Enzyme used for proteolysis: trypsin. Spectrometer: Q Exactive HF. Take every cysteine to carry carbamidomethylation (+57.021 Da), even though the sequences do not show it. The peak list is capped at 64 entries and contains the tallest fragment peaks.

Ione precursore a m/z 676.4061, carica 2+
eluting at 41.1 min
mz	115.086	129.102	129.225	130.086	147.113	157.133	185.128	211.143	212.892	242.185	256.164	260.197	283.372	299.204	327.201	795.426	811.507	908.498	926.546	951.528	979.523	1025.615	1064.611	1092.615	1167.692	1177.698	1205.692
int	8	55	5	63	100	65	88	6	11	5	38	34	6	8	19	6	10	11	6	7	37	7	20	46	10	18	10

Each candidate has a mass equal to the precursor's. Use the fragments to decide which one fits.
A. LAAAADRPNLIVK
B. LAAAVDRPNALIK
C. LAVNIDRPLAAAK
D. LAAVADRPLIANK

B
b and y ions matched to peaks: 7 for A, 13 for B, 4 for C and 7 for D.

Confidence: 0.99
Annotation: y1-H2O at 129.102 | y1-NH3 at 130.086 | y1 at 147.113 | a2 at 157.133 | b2 at 185.128 | y2-H2O at 242.185 | b3 at 256.164 | y2 at 260.197 | b4 at 327.201 | y7 at 811.507 | b9 at 908.498 | y8 at 926.546 | b10 at 979.523 | y9 at 1025.615 | b11 at 1092.615 | y11 at 1167.692 | a12 at 1177.698 | b12 at 1205.692